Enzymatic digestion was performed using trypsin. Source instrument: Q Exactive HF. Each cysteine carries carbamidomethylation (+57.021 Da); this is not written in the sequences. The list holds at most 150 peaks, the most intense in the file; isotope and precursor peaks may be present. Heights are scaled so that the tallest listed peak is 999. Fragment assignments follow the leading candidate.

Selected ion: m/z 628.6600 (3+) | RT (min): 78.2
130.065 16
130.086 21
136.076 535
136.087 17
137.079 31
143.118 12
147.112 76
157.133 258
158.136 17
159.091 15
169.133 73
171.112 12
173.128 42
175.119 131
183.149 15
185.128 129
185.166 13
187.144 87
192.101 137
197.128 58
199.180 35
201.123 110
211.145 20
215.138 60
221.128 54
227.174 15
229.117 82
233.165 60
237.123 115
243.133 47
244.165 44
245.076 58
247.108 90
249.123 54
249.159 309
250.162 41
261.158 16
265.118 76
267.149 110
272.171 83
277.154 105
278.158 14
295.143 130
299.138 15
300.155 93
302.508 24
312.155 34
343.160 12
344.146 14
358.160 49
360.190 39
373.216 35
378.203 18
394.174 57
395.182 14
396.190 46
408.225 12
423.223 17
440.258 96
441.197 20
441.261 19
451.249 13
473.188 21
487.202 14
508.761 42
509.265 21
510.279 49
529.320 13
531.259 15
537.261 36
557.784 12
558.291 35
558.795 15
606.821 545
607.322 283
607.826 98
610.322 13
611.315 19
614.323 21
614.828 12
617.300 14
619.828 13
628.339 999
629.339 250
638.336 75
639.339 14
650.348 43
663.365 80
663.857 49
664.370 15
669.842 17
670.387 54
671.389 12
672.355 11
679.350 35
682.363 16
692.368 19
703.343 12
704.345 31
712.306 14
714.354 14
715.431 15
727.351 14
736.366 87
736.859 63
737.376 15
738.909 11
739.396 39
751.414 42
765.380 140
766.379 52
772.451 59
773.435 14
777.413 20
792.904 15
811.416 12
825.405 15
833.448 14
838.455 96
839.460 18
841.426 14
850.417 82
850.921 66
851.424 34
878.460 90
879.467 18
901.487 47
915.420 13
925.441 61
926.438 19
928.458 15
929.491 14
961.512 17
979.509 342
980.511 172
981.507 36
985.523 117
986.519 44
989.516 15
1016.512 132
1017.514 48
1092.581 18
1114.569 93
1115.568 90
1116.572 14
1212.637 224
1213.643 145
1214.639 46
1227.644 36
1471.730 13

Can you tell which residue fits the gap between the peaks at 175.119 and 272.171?
The gap comes to 97.052. The residue that fits is proline (P), residue mass 97.053.

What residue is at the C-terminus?
Arginine, written R.

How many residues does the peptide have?
16 amino acid residues.

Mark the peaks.
y1 +R at 175.12, y2 +P at 272.17, y3 +T at 373.22, y4 +H at 510.28, y5 +Q at 638.34, y6 +I at 751.41, y7 +S at 838.46, y8 +F at 985.52, y9 +E at 1114.57, y9^2+ at 557.78, y10 +L at 1227.64, y10^2+ at 614.32, y12 +DE at 1471.73, y12^2+ at 736.37, y13^2+ +I at 792.90, y14^2+ +D at 850.42, b2 +AL at 185.13, b3 +D at 300.16, y11-H2O^2+ at 669.84, y12-H2O^2+ at 727.35, a2 at 157.13, internal-DID at 344.15, internal-IDE at 358.16, internal-DIDE at 473.19, internal-DELE at 487.20, a2 13C at 158.14, y10^2+ 13C at 614.83, y5 13C at 639.34, y7 13C at 839.46, y14^2+ 13C at 850.92, y14^2+ 13C2 at 851.42, y8 13C at 986.52, y9 13C at 1115.57, y9 13C2 at 1116.57

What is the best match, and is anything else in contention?
ALDIDELEFSIQHTPR
Estimated confidence: 90%
Lower-ranked matches: YTFFIPVDEGFKPAPR - 5%
More than one sequence is compatible with the scan.

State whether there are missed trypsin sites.
Missed sites: 0.

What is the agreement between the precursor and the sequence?
Calculated m/z 628.6548 implies an error of +8.3 ppm.

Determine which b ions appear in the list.
b2 and b3.

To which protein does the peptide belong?
Uncharacterized protein (A0A7M7G6P3), residues 375 to 390.